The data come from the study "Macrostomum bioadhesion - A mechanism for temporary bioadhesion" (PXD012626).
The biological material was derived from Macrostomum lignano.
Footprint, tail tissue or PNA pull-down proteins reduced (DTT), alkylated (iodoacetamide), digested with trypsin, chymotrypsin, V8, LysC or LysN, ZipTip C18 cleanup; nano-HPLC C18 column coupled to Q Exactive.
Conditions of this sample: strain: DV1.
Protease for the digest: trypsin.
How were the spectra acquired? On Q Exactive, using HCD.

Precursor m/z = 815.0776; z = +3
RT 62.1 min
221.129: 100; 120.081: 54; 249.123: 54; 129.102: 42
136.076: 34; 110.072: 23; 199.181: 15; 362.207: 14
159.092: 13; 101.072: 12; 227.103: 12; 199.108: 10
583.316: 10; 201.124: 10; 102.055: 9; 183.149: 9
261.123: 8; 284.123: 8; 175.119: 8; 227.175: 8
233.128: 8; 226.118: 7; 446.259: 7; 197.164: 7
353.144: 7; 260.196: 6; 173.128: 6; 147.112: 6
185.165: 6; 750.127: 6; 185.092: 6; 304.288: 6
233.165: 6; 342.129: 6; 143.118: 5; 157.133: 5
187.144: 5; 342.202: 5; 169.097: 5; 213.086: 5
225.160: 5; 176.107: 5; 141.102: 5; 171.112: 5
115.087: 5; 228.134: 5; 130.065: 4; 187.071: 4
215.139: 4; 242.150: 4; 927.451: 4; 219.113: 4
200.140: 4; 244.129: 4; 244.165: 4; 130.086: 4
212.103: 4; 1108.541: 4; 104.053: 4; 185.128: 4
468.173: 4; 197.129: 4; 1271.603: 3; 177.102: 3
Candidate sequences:
#1 TFLLDPEGSVLYNYFTHGELK (confidence 0.90)
Elemental formula: C115H167N25O34; Calculated mass: 2442.2107 Da; Precursor mass error: +0.1 ppm; Explained intensity: 69%; Residues the ladder does not order: T1-F2, L4-D5, P6-L11, N13-T16, G18-E19
Marked peaks: 147.11 y1; 260.20 y2; 446.26 y4; 583.32 y5; 1108.54 y9; 1271.60 y10; 927.45 y16²⁺; 249.12 b2; 362.21 b3; 129.10 y1-H2O; 130.09 y1-NH3; 221.13 a2; 185.09 int. DP-CO; 187.07 int. EG; 199.11 int. PE-CO; 199.18 int. LL-CO; 213.09 int. DP; 226.12 int. GSV-H2O; 227.10 int. PE; 227.18 int. LL; 244.13 int. GSV; 284.12 int. PEG; 342.13 int. DPE; 342.20 int. LLD; 102.06 imm. E; 110.07 imm. H; 120.08 imm. F; 136.08 imm. Y